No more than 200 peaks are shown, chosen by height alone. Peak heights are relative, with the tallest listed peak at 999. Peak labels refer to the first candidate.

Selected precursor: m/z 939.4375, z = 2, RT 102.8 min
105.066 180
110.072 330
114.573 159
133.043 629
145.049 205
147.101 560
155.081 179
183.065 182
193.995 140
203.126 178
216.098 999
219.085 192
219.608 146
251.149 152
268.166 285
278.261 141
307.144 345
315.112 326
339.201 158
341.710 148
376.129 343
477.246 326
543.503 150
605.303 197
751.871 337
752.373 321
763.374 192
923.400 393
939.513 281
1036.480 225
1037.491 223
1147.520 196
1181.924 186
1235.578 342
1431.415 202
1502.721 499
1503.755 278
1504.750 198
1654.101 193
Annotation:
- 133.04: C(cam) immonium
- 155.08: int PG
- 216.10: b2
- 268.17: int PGL
- 307.14: y2
- 315.11: int C(cam)PG
- 339.20: int PGLA
- 376.13: b3
- 477.25: y4
- 605.30: y6
- 751.87: y15^2+
- 752.37: y15^2+ 13C
- 763.37: y8
- 923.40: y9
- 1036.48: y10
- 1037.49: y10 13C
- 1147.52: y11-NH3
- 1235.58: y12
- 1502.72: y15
Potential peptides: {"SQC(cam)PGLAQLC(cam)SAGAGLC(cam)K": "very high"}
Modifications: carbamidomethylation on C3, carbamidomethylation on C10 and carbamidomethylation on C17
Formula: C75H128N24O26S3
Monoisotopic mass: 1876.8594 Da
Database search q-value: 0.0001
Neutral mass: 1876.860 Da
Residues whose order the peaks leave open: S1-Q2, P4-L6, A7-Q8, S11-A12, G13-A14, G15-L16, C17-K18

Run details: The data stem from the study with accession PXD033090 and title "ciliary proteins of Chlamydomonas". Biological source: Chlamydomonas reinhardtii. The study asks how different transition zone proteins control the protein composition of cilia in Chlamydomonas reinhardtii. Cilia were isolated from wild type and three transition zone mutants (tctn1, cep290, nphp4) and profiled by label-free proteomics. Experimental condition: strain: 21gr (CC-1690, mt+); genotype: wild type; material: cilia. Protein cleavage by trypsin. Mass spectrometer Q Exactive HF, fragmentation HCD.